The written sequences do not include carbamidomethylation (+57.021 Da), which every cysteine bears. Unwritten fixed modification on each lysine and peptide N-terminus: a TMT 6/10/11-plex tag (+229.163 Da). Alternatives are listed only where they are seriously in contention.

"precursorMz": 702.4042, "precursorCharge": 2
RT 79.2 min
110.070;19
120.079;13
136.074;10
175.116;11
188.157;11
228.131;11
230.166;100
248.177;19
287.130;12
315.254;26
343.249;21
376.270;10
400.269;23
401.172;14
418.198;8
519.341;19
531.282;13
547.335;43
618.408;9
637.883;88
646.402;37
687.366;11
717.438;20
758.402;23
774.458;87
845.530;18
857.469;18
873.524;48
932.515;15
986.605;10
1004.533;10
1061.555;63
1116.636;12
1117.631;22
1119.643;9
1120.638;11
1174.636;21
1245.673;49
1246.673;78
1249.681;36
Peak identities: 418.198 [y3] | 531.282 [y4] | 687.366 [y6] | 758.402 [y7] | 857.469 [y8] | 1004.533 [y9] | 1061.555 [y10] | 343.249 [b1] | 400.269 [b2] | 547.335 [b3] | 646.402 [b4] | 717.438 [b5] | 774.458 [b6] | 873.524 [b7] | 986.605 [b8] | 287.130 [y2-NH3] | 401.172 [y3-NH3] | 315.254 [a1] | 519.341 [a3] | 618.408 [a4] | 845.530 [a7] | 228.131 [internal IN] | 120.079 [imm F] | 230.166 [whole tag]
Peptide: LGFVAGVINRE, probability 99%
Modifications: only the fixed ones | Chemical formula: C61[13C]4H107N16[15N]O17 | Calculated monoisotopic mass: 1402.8135 Da | Precursor mass error: -14.0 ppm | Share of listed intensity explained: 61% | From protein: V-type proton ATPase 116 kDa subunit a 1 (Atp6v0a1, Q9Z1G4) | Location: 175-185 | Precursor neutral mass: 1402.794 Da | Specificity: one end was not made by the enzyme | Order taken from the database: N9-E11

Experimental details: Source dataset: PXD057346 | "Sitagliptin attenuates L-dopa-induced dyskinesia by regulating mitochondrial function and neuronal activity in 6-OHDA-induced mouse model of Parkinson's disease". This one is from Mus musculus. Sample details: run type: fraction series; material: striatum; mixed conditions: vehicle + L-dopa and sitagliptin + L-dopa; fraction: fraction 07. Protein cleavage by trypsin. Fragment spectra were generated by HCD and measured on Orbitrap Exploris 240.